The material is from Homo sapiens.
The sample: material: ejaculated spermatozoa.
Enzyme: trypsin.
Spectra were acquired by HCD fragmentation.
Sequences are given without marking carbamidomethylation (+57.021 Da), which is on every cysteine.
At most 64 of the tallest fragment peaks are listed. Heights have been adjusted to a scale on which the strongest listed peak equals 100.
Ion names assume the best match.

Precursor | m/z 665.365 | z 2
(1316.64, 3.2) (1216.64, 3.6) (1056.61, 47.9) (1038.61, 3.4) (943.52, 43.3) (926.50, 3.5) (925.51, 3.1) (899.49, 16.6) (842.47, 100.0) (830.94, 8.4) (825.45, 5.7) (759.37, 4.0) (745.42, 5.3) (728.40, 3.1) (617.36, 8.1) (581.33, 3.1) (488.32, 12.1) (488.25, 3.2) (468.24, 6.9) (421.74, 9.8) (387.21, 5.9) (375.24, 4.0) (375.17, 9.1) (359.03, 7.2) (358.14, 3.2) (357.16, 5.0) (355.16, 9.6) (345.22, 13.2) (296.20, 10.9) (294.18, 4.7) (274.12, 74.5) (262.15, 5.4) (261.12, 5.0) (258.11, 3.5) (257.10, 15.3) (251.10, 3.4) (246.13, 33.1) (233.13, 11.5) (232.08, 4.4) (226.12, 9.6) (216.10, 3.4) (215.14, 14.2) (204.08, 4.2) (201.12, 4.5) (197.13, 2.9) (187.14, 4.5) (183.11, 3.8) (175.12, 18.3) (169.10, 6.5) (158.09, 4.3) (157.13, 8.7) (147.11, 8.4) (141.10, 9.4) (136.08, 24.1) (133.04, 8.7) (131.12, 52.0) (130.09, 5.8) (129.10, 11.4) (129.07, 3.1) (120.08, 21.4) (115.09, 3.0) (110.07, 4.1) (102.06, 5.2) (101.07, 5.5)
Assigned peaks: 101.07 (imm(Q)), 102.06 (imm(E)), 133.04 (imm(C(cam))), 158.09 (y1-17), 175.12 (y1), 183.11 (int(LS-18)), 187.14 (int(IT-28)), 197.13 (int(IT-18)), 201.12 (int(LS)), 215.14 (int(IT)), 226.12 (int(PQ)), 246.13 (a2), 258.11 (int(QE)), 262.15 (y2), 274.12 (b2), 355.16 (int(PQE)), 357.16 (int(CIT-18)), 375.17 (int(CIT)), 375.24 (y3), 387.21 (b3), 421.74 (y7^2), 468.24 (int(PQEL)), 488.25 (b4), 488.32 (y4), 581.33 (int(PQELL)), 617.36 (y5), 728.40 (y6-17), 745.42 (y6), 825.45 (y7-17), 842.47 (y7), 925.51 (y8-18), 926.50 (y8-18+i), 943.52 (y8), 1056.61 (y9), 1216.64 (y10)
Top candidate: LCITPQELLSR, 99%
PTMs: only the fixed ones
Elemental formula: C57H100N16O18S
Explained intensity: 64%
Bond coverage: 10 of 10
Protein: Adenylate kinase 9 (AK9, Q5TCS8)
Neutral mass: 1328.715 Da
Stretches of unproven order: none